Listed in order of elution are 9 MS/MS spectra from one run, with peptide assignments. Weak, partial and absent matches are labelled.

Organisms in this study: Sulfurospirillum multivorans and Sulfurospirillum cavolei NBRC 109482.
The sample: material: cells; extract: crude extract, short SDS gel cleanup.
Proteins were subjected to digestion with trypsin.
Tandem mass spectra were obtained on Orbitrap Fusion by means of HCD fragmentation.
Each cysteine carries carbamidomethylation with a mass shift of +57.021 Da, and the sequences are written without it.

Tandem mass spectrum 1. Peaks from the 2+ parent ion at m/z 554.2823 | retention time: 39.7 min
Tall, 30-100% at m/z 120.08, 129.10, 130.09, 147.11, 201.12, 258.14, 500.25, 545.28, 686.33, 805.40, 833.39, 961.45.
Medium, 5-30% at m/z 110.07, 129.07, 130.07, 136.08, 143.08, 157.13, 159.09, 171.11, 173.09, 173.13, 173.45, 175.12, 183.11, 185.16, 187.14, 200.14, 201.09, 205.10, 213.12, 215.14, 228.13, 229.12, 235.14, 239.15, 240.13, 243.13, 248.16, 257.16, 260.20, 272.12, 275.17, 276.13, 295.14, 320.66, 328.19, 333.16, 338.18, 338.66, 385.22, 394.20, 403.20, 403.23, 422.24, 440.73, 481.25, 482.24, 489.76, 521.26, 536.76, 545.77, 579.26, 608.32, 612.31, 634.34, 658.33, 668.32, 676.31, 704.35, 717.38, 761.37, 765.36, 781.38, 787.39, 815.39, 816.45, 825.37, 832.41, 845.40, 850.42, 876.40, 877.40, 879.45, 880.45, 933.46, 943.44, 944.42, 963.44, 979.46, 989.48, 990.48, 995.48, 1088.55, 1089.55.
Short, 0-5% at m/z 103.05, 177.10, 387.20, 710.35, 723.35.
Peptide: EVRDWFQK (99%)
Monoisotopic mass: 1106.5509 Da
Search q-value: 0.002
Protein's organism: Sulfurospirillum multivorans
Termini: one end was not made by the enzyme
Peak assignments: F immonium = 120.08, y1-H2O = 129.10, y1-NH3 = 130.09, y1 = 147.11, W immonium = 159.09, a2 = 201.12, b2 = 229.12, y2-H2O = 257.16, y2-NH3 = 258.14, y2 = 275.17, FQ internal = 276.13, b3 = 385.22, y3 = 422.24, y7-NH3++ = 481.25, b4-H2O = 482.24, y7++ = 489.76, b4 = 500.25, parent-H2O++ = 545.28, parent-NH3++ = 545.77, y4 = 608.32, a5 = 658.33, b5-H2O = 668.32, b5 = 686.33, y5 = 723.35, a6 = 805.40, b6-H2O = 815.39, b6 = 833.39, y6 = 879.45, a7 = 933.46, b7-H2O = 943.44, b7-NH3 = 944.42, b7 = 961.45

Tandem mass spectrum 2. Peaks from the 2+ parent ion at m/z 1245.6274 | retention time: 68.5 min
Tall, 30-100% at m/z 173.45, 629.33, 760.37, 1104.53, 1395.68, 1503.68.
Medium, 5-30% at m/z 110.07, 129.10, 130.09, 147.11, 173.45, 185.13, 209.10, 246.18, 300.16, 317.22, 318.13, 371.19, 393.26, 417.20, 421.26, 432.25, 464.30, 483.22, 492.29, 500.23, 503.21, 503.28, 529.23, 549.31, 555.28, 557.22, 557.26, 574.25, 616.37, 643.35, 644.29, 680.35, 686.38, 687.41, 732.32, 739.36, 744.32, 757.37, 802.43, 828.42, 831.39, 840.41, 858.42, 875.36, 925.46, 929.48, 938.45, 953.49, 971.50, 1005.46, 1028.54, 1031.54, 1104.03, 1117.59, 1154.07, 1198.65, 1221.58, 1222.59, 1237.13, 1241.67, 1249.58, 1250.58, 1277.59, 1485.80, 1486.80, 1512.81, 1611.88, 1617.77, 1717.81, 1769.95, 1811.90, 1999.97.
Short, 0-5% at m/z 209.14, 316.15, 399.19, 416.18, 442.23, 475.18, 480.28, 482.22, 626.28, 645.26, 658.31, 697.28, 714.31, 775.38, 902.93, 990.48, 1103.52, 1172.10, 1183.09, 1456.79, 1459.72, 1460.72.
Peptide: AIVHAGMGN[Ammonia-loss]GNPFPLTQDALADAVK (35%); else AIVHAGMGNGN[Ammonia-loss]PFPLTQDALADAVK (35%)
These differ only in where the modification sits.
Peak assignments for the first candidate: H immonium = 110.07, y1-H2O = 129.10, y1-NH3 = 130.09, y1 = 147.11, b2 = 185.13, y2 = 246.18, DAL internal = 300.16, y3 = 317.22, DALA internal = 371.19, a4 = 393.26, TQDA internal = 416.18, b4 = 421.26, y4 = 432.25, a5 = 464.30, b5 = 492.29, y5 = 503.28, b6 = 549.31, PLTQD internal = 555.28, y6 = 616.37, b7 = 680.35, y7 = 687.41, y8 = 802.43, b11 = 1005.46, y10 = 1031.54, y22++ = 1104.03, a13 = 1221.58, a13 isotope = 1222.59, y12 = 1241.67, b13 = 1249.58, b13 isotope = 1250.58, b15 = 1459.72, b15 isotope = 1460.72, y14 = 1485.80, y14 isotope = 1486.80

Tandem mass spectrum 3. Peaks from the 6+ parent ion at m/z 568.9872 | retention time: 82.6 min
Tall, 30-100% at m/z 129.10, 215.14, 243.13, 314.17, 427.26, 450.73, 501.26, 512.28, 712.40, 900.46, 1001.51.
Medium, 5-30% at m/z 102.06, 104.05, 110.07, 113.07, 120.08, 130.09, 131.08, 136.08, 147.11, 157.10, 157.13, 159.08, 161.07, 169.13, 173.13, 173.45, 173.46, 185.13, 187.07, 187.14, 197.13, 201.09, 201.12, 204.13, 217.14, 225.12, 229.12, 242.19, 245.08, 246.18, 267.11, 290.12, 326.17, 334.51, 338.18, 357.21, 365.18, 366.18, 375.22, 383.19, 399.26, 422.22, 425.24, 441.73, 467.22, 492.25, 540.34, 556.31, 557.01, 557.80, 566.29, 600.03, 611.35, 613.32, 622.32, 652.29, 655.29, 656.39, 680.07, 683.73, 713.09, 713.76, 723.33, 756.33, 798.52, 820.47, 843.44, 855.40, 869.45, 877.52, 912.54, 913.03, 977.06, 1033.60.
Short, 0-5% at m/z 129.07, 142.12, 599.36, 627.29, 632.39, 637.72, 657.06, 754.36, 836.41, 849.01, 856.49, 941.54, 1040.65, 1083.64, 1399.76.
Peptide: IEAIIKPFKLEEVKDALAGVEITGMTVHEVK selected as M+1 (99%)
Monoisotopic mass: 3406.8786 Da
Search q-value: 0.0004
Protein's organism: Sulfurospirillum multivorans
Peak assignments: E immonium = 102.06, M immonium = 104.05, H immonium = 110.07, F immonium = 120.08, AG internal = 129.07, y1-H2O = 129.10, y1-NH3 = 130.09, TG-CO internal = 131.08, y1 = 147.11, GV internal = 157.10, AI-CO internal = 157.13, TG internal = 159.08, TV-CO internal = 173.13, AI internal = 185.13, DA internal = 187.07, EA internal = 201.09, TV internal = 201.12, a2 = 215.14, b2-H2O = 225.12, EV internal = 229.12, IK internal = 242.19, b2 = 243.13, y2 = 246.18, HE internal = 267.11, TGM internal = 290.12, b3 = 314.17, y9+++ = 334.51, TVH internal = 338.18, y3-H2O = 357.21, VHE internal = 366.18, y3 = 375.22, a4 = 399.26, y7++ = 422.22, b4 = 427.26, y8-H2O++ = 441.73, y8++ = 450.73, TVHE internal = 467.22, y9-H2O++ = 492.25, y9++ = 501.26, y4 = 512.28, b5 = 540.34, y10++ = 557.80, y5 = 611.35, y11-H2O++ = 613.32, y11++ = 622.32, y6 = 712.40, y7 = 843.44, b15++ = 877.52, y8 = 900.46, b16++ = 913.03, y9 = 1001.51, b19++ = 1033.60, b9 = 1040.65

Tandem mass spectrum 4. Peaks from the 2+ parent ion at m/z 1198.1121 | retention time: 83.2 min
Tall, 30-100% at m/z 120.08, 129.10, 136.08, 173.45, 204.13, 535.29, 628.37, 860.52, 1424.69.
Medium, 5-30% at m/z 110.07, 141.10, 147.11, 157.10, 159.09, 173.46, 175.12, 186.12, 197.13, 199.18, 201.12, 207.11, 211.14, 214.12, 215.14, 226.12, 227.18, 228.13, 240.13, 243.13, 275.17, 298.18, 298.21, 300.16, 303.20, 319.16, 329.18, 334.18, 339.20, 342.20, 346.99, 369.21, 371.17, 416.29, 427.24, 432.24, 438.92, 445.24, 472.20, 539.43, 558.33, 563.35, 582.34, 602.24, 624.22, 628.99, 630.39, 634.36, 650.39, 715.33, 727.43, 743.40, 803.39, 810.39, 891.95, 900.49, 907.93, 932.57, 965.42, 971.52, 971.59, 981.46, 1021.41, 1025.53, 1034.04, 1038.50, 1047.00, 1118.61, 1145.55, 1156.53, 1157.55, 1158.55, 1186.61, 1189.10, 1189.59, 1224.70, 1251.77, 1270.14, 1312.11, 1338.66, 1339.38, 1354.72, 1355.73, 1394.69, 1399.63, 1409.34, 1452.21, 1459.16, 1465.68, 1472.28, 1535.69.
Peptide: NVDSGEILDSNINAAPLSFIVGK and a sodium ion in place of a proton (+21.982 Da), position not fixed by the fragments (90%)
Protein's organism: Sulfurospirillum multivorans
Peak assignments: F immonium = 120.08, y1-H2O = 129.10, y1 = 147.11, a2 = 186.12, y2 = 204.13, b2 = 214.12, AAP internal = 240.13, PLS internal = 298.18, GEI internal = 300.16, y3 = 303.20, APLS internal = 369.21, y4 = 416.29, PLSF internal = 445.24, PLSFI internal = 558.33, y5 = 563.35, b6 = 602.24, y6 = 650.39, b7 = 715.33, b8-H2O = 810.39, y8 = 860.52, b9 = 965.42, y20-NH3++ = 1025.53, y20++ = 1034.04, parent-H2O++ = 1189.10, parent-NH3++ = 1189.59, b15 = 1535.69

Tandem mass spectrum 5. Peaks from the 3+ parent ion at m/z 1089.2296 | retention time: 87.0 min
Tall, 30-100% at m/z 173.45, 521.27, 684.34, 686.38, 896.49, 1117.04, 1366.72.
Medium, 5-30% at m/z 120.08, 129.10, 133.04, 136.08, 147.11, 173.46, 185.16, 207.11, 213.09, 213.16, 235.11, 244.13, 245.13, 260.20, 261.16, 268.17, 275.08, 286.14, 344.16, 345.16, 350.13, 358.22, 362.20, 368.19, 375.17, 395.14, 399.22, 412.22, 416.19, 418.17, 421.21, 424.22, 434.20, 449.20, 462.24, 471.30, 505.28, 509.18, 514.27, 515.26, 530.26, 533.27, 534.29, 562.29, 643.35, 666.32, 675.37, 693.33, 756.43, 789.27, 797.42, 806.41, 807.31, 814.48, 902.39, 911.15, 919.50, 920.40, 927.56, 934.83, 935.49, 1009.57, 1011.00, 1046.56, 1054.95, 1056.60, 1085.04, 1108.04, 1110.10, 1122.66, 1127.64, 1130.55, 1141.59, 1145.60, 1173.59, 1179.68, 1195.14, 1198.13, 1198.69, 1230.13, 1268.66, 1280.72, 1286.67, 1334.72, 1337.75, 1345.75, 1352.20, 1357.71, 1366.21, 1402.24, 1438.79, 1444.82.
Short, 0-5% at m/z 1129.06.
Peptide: YADVIMILLPDEM[Oxidation]QGDVFAAEIKPNLSAGK selected as M+1 (98%)
Monoisotopic mass: 3263.6458 Da
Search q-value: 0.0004
Protein's organism: Sulfurospirillum multivorans
Peak assignments: F immonium = 120.08, y1-H2O = 129.10, Y immonium = 136.08, y1 = 147.11, a2 = 207.11, b2 = 235.11, ADV internal = 286.14, b3 = 350.13, IMI internal = 358.22, y4 = 362.20, ADVI internal = 399.22, PNLS internal = 412.22, a4 = 421.21, b4 = 449.20, IMIL internal = 471.30, a5 = 534.29, b5 = 562.29, y7 = 686.38, b6 = 693.33, b7 = 806.41, y8 = 814.48, b8 = 919.50, y9 = 927.56, y19++ = 1011.00, y10 = 1056.60, y21-CH4SO++ = 1085.04, y21-H2O++ = 1108.04, y21++ = 1117.04, y11 = 1127.64, y22-CH4SO++ = 1141.59, y22++ = 1173.59, y23-CH4SO++ = 1198.13, y12 = 1198.69, y23++ = 1230.13, y24++ = 1286.67, y13 = 1345.75, y25++ = 1352.20, y14 = 1444.82

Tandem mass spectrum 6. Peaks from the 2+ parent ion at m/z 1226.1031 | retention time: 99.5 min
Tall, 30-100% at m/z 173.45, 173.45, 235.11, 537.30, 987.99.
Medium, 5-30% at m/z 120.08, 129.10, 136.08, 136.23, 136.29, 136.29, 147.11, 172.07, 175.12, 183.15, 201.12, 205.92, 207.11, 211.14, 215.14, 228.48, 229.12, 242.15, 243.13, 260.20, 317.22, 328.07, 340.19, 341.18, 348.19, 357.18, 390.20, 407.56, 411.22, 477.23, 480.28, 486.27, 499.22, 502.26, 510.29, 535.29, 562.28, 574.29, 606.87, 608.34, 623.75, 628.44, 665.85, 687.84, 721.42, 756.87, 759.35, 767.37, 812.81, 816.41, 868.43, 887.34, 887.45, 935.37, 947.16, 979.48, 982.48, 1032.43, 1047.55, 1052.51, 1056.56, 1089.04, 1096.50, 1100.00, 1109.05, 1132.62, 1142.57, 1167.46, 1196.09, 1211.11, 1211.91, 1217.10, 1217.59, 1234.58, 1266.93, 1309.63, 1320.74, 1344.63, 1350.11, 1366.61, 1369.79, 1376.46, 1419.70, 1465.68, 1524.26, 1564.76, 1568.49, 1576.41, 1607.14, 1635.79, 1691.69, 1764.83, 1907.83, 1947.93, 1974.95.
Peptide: AYIEPLEAVVSDYEELAGYGIK + a sodium ion in place of a proton (+21.982 Da) (site open) (90%)
Protein's organism: Sulfurospirillum multivorans
Peak assignments: y1-H2O = 129.10, Y immonium = 136.08, y1 = 147.11, PL-CO internal = 183.15, a2 = 207.11, PL internal = 211.14, IE-CO internal = 215.14, b2 = 235.11, LAG internal = 242.15, IE internal = 243.13, y2 = 260.20, y3 = 317.22, IEP internal = 340.19, b3 = 348.19, PLEA internal = 411.22, b4 = 477.23, y4 = 480.28, PLEAV internal = 510.29, y5 = 537.30, b5 = 574.29, y6 = 608.34, y7 = 721.42, b7 = 816.41, b8 = 887.45, y18-NH3++ = 979.48, y18++ = 987.99, y19++ = 1052.51, y20++ = 1109.05, y10 = 1142.57, parent-H2O++ = 1217.10, parent-NH3++ = 1217.59, b12 = 1309.63, y12 = 1366.61, y13 = 1465.68, y14 = 1564.76, y15 = 1635.79, y16 = 1764.83, y18 = 1974.95

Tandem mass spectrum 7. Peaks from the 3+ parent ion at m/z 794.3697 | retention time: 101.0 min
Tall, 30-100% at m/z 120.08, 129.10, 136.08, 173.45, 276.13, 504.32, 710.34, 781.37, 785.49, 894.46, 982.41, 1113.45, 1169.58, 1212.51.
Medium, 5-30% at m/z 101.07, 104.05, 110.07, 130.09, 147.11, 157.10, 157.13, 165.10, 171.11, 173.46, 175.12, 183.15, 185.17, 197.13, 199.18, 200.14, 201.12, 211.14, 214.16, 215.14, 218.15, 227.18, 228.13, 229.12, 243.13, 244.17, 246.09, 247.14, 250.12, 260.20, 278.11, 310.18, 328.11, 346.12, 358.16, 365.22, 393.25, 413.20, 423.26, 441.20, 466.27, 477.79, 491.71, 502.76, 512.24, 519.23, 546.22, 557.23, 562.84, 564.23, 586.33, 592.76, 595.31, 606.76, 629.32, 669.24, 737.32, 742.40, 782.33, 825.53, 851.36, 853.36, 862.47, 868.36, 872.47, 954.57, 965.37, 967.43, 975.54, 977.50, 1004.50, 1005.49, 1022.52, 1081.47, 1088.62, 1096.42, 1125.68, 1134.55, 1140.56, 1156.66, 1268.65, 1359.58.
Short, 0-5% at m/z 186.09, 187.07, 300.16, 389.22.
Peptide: MNN[Deamidated]GNHIAEMVFQLADETFAK (70%); else MNNGN[Deamidated]HIAEMVFQLADETFAK (20%)
These differ only in where the modification sits.
Protein's organism: Sulfurospirillum multivorans
Peak assignments for the first candidate: Q immonium = 101.07, M immonium = 104.05, H immonium = 110.07, F immonium = 120.08, y1-H2O = 129.10, y1-NH3 = 130.09, y1 = 147.11, AD internal = 187.07, y2-H2O = 200.14, y2-NH3 = 201.12, y2 = 218.15, b2 = 246.09, VF internal = 247.14, FQ internal = 276.13, LAD internal = 300.16, DET-H2O internal = 328.11, DET internal = 346.12, y3 = 365.22, FQL internal = 389.22, y4 = 466.27, b9++ = 491.71, y9-H2O++ = 502.76, b10++ = 557.23, y5 = 595.31, b11++ = 606.76, b6 = 669.24, y6 = 710.34, y7 = 781.37, b7 = 782.33, b8 = 853.36, y8 = 894.46, b9-NH3 = 965.37, b9 = 982.41, y9-H2O = 1004.50, y9-NH3 = 1005.49, y9 = 1022.52, b10-NH3 = 1096.42, b10 = 1113.45, y10 = 1169.58, b11 = 1212.51, y11 = 1268.65, b12 = 1359.58

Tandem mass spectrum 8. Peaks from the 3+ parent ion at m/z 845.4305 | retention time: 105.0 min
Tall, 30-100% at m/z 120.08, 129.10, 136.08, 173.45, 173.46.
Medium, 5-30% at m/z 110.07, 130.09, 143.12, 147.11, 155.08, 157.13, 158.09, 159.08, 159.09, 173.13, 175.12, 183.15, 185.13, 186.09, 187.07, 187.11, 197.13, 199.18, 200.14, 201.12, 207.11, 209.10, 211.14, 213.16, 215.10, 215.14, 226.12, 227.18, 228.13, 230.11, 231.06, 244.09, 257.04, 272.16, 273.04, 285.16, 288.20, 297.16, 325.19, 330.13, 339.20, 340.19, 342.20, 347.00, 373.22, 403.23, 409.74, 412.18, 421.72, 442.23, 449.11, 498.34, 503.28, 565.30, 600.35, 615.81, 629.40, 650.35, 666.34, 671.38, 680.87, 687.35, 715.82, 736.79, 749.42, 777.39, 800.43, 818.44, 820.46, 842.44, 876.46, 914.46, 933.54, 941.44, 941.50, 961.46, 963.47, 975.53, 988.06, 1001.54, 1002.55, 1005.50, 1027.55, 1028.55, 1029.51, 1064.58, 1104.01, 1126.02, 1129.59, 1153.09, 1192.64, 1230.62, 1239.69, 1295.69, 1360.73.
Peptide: SAALSLTMSPSMNLENQELIDLR selected as M+1 (75%)
Peak assignments: y1-NH3 = 158.09, b2 = 159.08, y1 = 175.12, b3 = 230.11, y2 = 288.20, b4-H2O = 325.19, y3 = 403.23, y9++ = 565.30, y5 = 629.40, y9 = 1129.59

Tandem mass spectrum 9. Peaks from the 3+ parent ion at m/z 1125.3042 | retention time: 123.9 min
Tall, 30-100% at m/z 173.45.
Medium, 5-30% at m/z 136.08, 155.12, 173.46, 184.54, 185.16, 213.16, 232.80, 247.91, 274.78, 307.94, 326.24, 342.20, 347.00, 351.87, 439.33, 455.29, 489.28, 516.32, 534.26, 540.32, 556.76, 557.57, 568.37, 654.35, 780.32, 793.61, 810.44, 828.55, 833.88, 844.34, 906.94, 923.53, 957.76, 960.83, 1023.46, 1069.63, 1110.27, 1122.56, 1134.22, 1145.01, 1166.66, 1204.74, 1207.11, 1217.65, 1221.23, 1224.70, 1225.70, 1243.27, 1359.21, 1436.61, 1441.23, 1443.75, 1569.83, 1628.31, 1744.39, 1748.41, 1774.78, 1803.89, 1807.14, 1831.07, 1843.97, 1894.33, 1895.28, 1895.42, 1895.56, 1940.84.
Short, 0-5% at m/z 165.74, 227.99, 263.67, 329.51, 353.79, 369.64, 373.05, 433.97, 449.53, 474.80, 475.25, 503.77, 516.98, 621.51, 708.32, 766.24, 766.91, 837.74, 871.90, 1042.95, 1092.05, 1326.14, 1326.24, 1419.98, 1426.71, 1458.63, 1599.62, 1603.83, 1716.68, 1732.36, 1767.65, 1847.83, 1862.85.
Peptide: VLIIEPELEQVIITTLENTPNIAQLLQEAK selected as M+1 (50%)
Peak assignments: a2 = 185.16, b2 = 213.16, b3 = 326.24, b4 = 439.33, y4 = 475.25, b5 = 568.37, y11 = 1224.70, y11 isotope = 1225.70